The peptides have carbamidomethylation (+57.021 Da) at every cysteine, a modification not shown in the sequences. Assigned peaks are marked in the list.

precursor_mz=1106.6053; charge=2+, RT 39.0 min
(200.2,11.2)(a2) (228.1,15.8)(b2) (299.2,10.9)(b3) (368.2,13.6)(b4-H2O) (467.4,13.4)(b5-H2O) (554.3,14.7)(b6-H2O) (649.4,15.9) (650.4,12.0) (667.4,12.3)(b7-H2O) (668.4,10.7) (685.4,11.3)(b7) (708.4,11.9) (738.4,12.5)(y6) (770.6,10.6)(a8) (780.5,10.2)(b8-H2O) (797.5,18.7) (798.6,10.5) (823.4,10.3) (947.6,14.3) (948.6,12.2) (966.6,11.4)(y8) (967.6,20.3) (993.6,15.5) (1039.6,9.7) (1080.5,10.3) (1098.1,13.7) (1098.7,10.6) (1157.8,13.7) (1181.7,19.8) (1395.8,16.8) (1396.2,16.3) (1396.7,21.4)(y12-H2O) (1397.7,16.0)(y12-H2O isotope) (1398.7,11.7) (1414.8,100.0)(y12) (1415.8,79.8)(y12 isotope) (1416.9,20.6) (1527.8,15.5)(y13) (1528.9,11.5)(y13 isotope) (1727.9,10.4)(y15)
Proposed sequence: NLASVSLIPHTIEVTNFQTK
Est. probability: 90%
Molecular formula: C99H162N26O31
Theoretical neutral mass: 2211.1899 Da
Error: +2.8 ppm
Intensity explained: 58%
Backbone bonds with an ion: 7 of 19

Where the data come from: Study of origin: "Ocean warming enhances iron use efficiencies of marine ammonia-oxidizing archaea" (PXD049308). The sample material stems from Nitrosopumilus maritimus SCM1. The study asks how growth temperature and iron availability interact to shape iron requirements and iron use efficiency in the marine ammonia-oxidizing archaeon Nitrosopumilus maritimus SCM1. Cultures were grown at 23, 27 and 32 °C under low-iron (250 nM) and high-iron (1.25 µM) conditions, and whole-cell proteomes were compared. Sample details: strain: SCM1; material: whole cells; medium: trace metal clean medium with 1 mM ammonia. The protein sample was treated with trypsin for digestion. Spectra were acquired on Orbitrap Fusion. The fragment scans are low resolution (about ±0.5 m/z).